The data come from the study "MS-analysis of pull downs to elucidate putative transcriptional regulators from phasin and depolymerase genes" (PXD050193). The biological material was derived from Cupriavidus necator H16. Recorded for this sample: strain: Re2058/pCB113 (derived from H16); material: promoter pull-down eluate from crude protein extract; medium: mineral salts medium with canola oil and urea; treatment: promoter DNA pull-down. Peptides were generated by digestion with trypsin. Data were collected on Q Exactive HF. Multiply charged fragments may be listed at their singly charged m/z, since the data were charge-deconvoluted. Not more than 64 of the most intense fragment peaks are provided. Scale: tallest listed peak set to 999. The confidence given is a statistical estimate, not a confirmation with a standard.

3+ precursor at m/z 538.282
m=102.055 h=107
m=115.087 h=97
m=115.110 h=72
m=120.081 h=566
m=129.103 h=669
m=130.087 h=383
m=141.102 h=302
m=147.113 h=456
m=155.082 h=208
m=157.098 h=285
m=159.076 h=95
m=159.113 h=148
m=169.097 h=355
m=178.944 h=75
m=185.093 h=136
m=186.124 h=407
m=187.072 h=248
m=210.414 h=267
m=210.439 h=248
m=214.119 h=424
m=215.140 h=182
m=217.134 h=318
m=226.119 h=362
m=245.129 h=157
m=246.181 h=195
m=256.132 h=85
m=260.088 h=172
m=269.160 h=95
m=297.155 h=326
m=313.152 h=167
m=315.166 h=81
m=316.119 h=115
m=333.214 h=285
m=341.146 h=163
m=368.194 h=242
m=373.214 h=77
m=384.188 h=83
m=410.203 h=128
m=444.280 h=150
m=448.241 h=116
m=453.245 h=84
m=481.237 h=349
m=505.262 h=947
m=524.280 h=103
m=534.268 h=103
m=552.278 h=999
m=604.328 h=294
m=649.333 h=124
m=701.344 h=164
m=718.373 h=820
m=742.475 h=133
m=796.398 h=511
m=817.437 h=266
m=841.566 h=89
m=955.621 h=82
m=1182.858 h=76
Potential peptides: {"APSPGAAPFVNVGDSVK": "confident"}
Molecular formula: C72H113N19O23 | Calculated mass: 1611.8257 Da | Matched intensity: 79% | Cleavages seen: 14 of 16 | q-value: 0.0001 | Observed mass: 1611.824 Da | Residues the ladder does not order: A1-P2, P4-G5
Explained peaks: 120.08 [imm(F)], 129.10 [y1-H2O], 130.09 [y1-NH3], 141.10 [a2], 147.11 [y1], 155.08 [internal-PG], 157.10 [internal-VG], 169.10 [b2], 185.09 [internal-PS], 186.12 [internal-VN-CO], 214.12 [internal-VN], 217.13 [internal-PF-CO], 226.12 [internal-PGA], 245.13 [internal-PF], 246.18 [y2], 256.13 [b3], 260.09 [internal-GDS], 297.16 [internal-PGAA], 313.15 [internal-SPGA], 333.21 [y3], 410.20 [b5], 448.24 [y4], 453.25 [a6], 481.24 [b6], 505.26 [y5], 524.28 [a7], 534.27 [b7-H2O], 552.28 [b7], 604.33 [y6], 649.33 [b8], 701.34 [y7-NH3], 718.37 [y7], 796.40 [b9], 817.44 [y8]